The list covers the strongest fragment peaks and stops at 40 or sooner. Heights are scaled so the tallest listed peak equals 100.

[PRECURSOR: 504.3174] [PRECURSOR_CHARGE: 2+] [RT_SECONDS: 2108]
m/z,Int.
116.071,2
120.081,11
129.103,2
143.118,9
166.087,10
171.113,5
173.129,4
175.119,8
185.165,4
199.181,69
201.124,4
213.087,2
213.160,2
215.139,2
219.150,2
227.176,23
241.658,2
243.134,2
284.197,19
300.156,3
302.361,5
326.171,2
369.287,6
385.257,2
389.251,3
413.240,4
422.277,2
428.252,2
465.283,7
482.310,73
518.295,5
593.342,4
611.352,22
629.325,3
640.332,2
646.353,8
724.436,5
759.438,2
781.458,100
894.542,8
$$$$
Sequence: LLGIEPPLR
Probability correct: 99%
Modifications: none
Elemental formula: C47H82N12O12
Matched intensity: 82%
Bonds covered: 7 of 8
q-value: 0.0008
Assigned peaks:
175.119,y1
385.257,y3
482.310,y4
241.658,y4++
611.352,y5
724.436,y6
781.458,y7
894.542,y8
227.176,b2
284.197,b3
465.283,y4-NH3
593.342,y5-H2O
199.181,a2
143.118,int. LG-CO
171.113,int. LG
215.139,int. IE-CO
243.134,int. IE
300.156,int. GIE
413.240,int. LGIE

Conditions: The biological source of the sample is Legionella pneumophila. The digesting enzyme was trypsin. The measurements used Q Exactive as the mass spectrometer and HCD for fragmentation.